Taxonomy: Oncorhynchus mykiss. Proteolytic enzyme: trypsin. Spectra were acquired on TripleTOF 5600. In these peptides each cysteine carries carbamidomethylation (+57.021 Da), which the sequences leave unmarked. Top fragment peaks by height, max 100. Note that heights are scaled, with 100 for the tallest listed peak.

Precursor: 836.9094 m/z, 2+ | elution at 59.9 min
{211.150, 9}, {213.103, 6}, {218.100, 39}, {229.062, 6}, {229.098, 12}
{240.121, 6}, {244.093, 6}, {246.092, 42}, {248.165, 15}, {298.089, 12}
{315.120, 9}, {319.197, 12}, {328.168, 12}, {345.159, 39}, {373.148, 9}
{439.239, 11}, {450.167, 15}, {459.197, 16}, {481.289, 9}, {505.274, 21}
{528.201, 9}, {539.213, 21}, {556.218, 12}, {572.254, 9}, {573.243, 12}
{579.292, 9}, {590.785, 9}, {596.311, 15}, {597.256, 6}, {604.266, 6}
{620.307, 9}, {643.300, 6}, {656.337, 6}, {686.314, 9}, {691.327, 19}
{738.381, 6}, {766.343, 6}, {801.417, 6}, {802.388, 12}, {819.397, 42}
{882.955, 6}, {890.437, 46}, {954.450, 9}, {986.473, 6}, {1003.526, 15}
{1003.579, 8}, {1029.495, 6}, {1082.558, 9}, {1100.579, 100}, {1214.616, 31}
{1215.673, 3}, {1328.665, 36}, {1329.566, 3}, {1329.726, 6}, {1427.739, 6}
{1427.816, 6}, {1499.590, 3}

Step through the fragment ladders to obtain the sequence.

Converting the precursor at m/z 836.9094 (2+) to neutral mass gives 1671.804 Da.

The y ladder begins at 19.018 (water plus a proton) and is read from the C-terminus:
y2 248.165: +229.147 = a gap that could be K + T
y3 319.197: +71.032 = A
y4 505.274: +186.077 = W
y5 620.307: +115.033 = D
y7 819.397: +199.090 = a gap that could be A + Q
y8 890.437: +71.040 = A
y9 1003.526: +113.089 = L/I
y10 1100.579: +97.053 = P
y11 1214.616: +114.037 = N
y12 1328.665: +114.049 = N
y13 1427.739: +99.074 = V
Between the last y ion and the whole peptide (MH+): 245.07 = a gap that could be M + N

The b series goes from the N-terminus, and its starting value is a proton (1.007):
b2 246.092: +245.085 = a gap that could be M + N
b3 345.159: +99.067 = V
b4 459.197: +114.038 = N
b5 573.243: +114.046 = N

From these steps alone: [245.085 Da]VNNPLA[199.090 Da]DWA[229.147 Da]. Mass does not tell L from I, so L stands for either.

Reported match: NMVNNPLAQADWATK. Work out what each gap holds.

The gap of 245.085 is NM, calculated 245.083.
The gap of 199.090 is QA, calculated 199.096.
The gap of 229.147 is TK, calculated 229.143.
Peptide mass: 1671.804 Da (calculated).

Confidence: very high, 99%
Annotation: a2 = 218.100, b2-NH3 = 229.062, b2 = 246.092, y2 = 248.165, y3 = 319.197, b3 = 345.159, int(ADW) = 373.148, b4 = 459.197, y4 = 505.274, b5-NH3 = 556.218, b5 = 573.243, y5 = 620.307, b7-NH3 = 766.343, y7-NH3 = 802.388, y7 = 819.397, y8 = 890.437, y9 = 1003.526, y10-H2O = 1082.558, y10 = 1100.579, y11 = 1214.616, y12 = 1328.665, y13 = 1427.739